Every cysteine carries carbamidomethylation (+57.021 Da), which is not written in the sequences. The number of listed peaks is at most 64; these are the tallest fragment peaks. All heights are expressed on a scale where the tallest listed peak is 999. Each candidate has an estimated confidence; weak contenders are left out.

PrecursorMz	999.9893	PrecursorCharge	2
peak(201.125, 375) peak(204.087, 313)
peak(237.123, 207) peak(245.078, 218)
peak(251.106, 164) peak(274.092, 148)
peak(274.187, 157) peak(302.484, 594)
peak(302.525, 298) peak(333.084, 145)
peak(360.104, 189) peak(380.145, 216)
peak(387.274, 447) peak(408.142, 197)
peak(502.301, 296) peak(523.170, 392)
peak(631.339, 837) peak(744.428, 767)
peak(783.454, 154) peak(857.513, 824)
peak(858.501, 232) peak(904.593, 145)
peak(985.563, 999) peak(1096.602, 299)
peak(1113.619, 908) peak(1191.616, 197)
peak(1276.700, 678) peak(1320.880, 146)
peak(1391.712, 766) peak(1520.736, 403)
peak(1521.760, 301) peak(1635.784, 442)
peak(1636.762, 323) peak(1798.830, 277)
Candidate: VTYDEDYQQLIEDIVR - firm
Backbone bonds with an ion: 13 of 15
Labelled peaks: b2 (201.125); int(DE) (245.078); y2 (274.187); int(DED) (360.104); int(TYD) (380.145); y3 (387.274); int(YDE) (408.142); y4 (502.301); int(YDED) (523.170); y5 (631.339); y6 (744.428); y7 (857.513); y8 (985.563); y9-17 (1096.602); y9 (1113.619); y10 (1276.700); y11 (1391.712); y12 (1520.736); y13 (1635.784); y14 (1798.830)

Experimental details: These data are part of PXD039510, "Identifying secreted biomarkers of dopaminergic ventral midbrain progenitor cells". Species of origin: Homo sapiens. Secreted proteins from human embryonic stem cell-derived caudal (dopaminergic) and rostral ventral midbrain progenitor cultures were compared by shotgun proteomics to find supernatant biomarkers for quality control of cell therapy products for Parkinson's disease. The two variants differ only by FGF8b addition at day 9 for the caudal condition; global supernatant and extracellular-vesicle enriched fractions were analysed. Sample conditions: method: label-free LC-MS/MS, Q Exactive HF-X. Proteins were subjected to digestion with trypsin. The fragmentation method was HCD.